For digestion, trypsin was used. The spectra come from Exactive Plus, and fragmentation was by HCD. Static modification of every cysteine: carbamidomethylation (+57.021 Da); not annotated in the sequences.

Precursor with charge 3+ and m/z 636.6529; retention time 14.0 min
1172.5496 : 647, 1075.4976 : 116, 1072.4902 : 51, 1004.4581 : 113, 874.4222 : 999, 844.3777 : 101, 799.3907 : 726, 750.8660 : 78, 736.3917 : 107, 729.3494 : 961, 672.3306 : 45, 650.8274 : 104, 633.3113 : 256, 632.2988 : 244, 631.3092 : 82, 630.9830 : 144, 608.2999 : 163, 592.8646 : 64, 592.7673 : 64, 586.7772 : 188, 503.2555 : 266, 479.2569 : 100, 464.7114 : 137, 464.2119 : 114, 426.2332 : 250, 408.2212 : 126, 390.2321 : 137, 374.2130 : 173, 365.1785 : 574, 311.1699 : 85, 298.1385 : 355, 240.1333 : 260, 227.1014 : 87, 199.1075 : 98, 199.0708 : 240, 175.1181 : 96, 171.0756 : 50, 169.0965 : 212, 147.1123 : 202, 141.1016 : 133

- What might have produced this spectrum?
  [Gln->pyro-Glu]-QAKPAEKPAENQNESGVK
Confidence: very high

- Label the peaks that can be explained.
  - 147.1123: y1
- 240.1333: b5++
- 298.1385: internal PAE
- 311.1699: b3
- 390.2321: y4
- 408.2212: b4
- 426.2332: internal KPAE
- 479.2569: b5
- 586.7772: y11++
- 608.2999: b6
- 633.3113: y6
- 650.8274: y12++
- 736.3917: b7
- 750.8660: y14++
- 799.3907: y15++
- 1004.4581: y9
- 1075.4976: y10
- 1172.5496: y11

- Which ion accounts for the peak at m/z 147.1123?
  m/z 147.1123 is assigned as y1, that is, the last residue (K), charge 1+.

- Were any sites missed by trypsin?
  None.

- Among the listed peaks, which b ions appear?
  b3, b4, b5, b6 and b7.

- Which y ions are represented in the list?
  y1, y4, y6, y9, y10, y11, y12, y14 and y15.